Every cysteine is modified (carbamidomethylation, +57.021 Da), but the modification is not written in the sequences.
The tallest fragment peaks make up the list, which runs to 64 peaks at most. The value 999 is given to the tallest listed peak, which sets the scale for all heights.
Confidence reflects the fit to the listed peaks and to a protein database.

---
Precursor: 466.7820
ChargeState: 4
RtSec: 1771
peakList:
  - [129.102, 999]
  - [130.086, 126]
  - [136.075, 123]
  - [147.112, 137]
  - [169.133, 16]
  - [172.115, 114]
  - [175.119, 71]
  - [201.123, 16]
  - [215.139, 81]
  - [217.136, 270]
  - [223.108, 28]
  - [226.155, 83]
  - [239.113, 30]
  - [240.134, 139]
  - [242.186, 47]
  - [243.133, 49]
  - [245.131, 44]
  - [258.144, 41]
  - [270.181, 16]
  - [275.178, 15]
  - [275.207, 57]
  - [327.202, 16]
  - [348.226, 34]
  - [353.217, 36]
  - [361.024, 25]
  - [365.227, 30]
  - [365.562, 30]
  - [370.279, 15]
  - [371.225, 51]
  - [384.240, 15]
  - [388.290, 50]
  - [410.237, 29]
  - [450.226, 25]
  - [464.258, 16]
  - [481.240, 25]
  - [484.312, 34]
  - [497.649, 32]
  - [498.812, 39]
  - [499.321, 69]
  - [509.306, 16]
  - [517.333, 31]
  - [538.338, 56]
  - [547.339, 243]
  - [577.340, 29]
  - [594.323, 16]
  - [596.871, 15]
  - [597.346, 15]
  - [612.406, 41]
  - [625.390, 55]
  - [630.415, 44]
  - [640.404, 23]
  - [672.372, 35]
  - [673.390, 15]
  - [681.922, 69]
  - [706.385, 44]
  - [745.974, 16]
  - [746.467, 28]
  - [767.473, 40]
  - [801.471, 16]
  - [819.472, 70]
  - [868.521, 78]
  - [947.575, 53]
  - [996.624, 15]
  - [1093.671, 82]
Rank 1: MLEKLGVPKTHLELKK [99%]
Modifications: none
Chemical formula: C85H150N22O22S
Theoretical neutral mass: 1863.1016 Da
Precursor mass error: -1.4 ppm
Bonds covered: 13 of 15
From protein: Allograft inflammatory factor 1 (AIF1, P55008)
Protein positions: 73-88
Species: Homo sapiens
Annotation: 147.112 (y1+); 275.207 (y2+); 388.290 (y3+); 517.333 (y4+); 630.415 (y5+); 767.473 (y6+); 384.240 (y6++); 868.521 (y7+); 996.624 (y8+); 498.812 (y8++); 1093.671 (y9+); 547.339 (y9++); 365.227 (y9+++); 596.871 (y10++); 681.922 (y12++); 745.974 (y13++); 497.649 (y13+++); 245.131 (b2+); 672.372 (b6+); 129.102 (y1-H2O+); 130.086 (y1-NH3+); 370.279 (y3-H2O+); 499.321 (y4-H2O+); 612.406 (y5-H2O+); 538.338 (y9-H2O++); 597.346 (b5-H2O+); 217.136 (a2+); 215.139 (internal-LE-CO); 226.155 (internal-PK); 239.113 (internal-TH); 240.134 (internal-EK-H2O); 242.186 (internal-KL); 243.133 (internal-LE); 258.144 (internal-EK); 270.181 (internal-LGV); 327.202 (internal-PKT); 353.217 (internal-LEK-H2O); 371.225 (internal-LEK); 464.258 (internal-PKTH); 481.240 (internal-THLE); 484.312 (internal-LEKL); 577.340 (internal-PKTHL); 706.385 (internal-PKTHLE); 365.562 (y9+++ M+1)

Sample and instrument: The sample was sourced from Homo sapiens. Conditions of this sample: clinical group: rheumatoid arthritis; material: CD14+ monocytes; method: LC-MS/MS Q Exactive. Digested with trypsin. Fragmentation | HCD.